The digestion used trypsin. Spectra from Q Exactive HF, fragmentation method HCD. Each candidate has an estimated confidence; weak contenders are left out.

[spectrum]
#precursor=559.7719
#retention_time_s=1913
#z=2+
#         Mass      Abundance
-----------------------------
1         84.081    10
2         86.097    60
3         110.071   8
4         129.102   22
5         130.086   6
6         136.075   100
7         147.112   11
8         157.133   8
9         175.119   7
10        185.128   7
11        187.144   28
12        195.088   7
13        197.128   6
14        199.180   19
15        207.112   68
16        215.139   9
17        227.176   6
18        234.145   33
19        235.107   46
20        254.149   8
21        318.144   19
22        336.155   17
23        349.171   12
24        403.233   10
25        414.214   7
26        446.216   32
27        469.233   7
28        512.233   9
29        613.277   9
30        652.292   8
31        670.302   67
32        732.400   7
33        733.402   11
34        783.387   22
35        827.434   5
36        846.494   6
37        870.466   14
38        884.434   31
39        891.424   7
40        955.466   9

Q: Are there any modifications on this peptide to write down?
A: The answer is no.

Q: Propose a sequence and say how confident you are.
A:
1. YATLGTYDSK [confident, 99%]

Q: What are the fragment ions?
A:
84.08  Imm-K-NH3
86.10  Imm-L/I
129.10  y1-H2O
130.09  y1-NH3
136.08  Imm-Y
147.11  y1
187.14  TL-CO internal
197.13  TL-H2O internal
207.11  a2
215.14  TL internal
234.15  y2
235.11  b2
318.14  b3-H2O
336.16  b3
349.17  y3
469.23  y9-H2O(2+)
512.23  y4
613.28  y5
652.29  y6-H2O
670.30  y6
783.39  y7
884.43  y8
955.47  y9

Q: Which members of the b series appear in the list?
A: b2 and b3.

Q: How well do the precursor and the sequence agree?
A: The calculated value is m/z 559.7719, and the resulting error is +0.1 ppm.